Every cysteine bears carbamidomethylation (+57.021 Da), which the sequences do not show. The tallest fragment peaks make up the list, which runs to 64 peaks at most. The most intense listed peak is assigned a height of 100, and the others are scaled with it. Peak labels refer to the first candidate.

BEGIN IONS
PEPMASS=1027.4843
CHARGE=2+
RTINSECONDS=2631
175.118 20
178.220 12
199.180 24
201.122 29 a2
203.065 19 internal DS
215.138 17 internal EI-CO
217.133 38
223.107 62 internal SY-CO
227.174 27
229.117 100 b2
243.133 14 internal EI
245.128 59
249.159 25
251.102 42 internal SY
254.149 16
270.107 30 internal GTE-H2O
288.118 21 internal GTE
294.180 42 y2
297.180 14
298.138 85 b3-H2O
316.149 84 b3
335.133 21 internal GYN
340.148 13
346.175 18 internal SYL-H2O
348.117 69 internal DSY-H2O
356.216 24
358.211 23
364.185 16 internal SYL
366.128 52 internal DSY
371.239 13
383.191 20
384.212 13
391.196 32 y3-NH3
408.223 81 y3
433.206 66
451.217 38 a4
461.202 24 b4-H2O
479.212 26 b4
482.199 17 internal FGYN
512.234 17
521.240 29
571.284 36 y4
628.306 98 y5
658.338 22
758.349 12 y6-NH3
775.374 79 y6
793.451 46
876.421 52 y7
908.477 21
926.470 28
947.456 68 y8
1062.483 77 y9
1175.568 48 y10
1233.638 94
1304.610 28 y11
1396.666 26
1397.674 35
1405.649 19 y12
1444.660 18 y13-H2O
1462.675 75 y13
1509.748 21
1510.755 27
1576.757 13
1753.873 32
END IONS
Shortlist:
#1 LDSYLGTEIDATFGYNFK 99%
Modifications: none
Formula: C95H136N20O31
Calculated monoisotopic mass: 2052.9680 Da
Precursor error: -6.8 ppm
Share of listed intensity explained: 65%
Cleavages seen: 15 of 17
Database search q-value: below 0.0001
From protein: Alginate export domain-containing protein (Fjoh_4630, A5FAZ5)
Residues: 354-371
Species: Flavobacterium johnsoniae
Precursor neutral mass: 2052.954 Da

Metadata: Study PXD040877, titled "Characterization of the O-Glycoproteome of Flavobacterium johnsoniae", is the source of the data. Material from Flavobacterium johnsoniae UW101 was analysed. The protease here was trypsin. For these measurements the instrument was Orbitrap Fusion Lumos.